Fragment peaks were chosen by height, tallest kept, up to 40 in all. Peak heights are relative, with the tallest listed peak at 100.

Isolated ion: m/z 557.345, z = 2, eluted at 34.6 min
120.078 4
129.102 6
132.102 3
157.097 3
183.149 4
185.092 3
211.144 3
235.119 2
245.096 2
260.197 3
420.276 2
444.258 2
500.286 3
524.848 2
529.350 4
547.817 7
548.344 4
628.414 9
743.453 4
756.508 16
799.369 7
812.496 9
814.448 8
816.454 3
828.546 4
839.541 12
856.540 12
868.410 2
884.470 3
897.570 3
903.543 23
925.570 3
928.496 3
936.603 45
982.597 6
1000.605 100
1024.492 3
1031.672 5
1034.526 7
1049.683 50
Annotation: 132.102 y1, 529.350 y5, 628.414 y6, 756.508 y7, 903.543 y8, 1000.605 y9, 211.144 b2, 812.496 b7, 925.570 b8, 982.597 b9, 936.603 y9-CH4SO, 183.149 a2, 897.570 a8, 548.344 parent-H2O++, 245.096 int(PM[Oxidation])
Assignment: LPM[Oxidation]KVRALGL
Est. probability: 99%
Modified residues: oxidation on M3; Chemical formula: C50H92N14O12S; Bonds covered: 8 of 9; Source protein: Large ribosomal subunit protein uL4m (MRPL4, Q9BYD3)

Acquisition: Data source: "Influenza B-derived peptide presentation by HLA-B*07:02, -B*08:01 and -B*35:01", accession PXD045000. Sample organism: Homo sapiens. The sample: strain: C1R.B*07:02; material: B-lymphoblastoid cells; genotype: transfected with HLA-B*07:02; treatment: uninfected; extract: HLA class I peptides immunopurified with W6/32 antibody; fraction: pool 4. The peptides were analyzed without enzymatic digestion. Instrument = Q Exactive.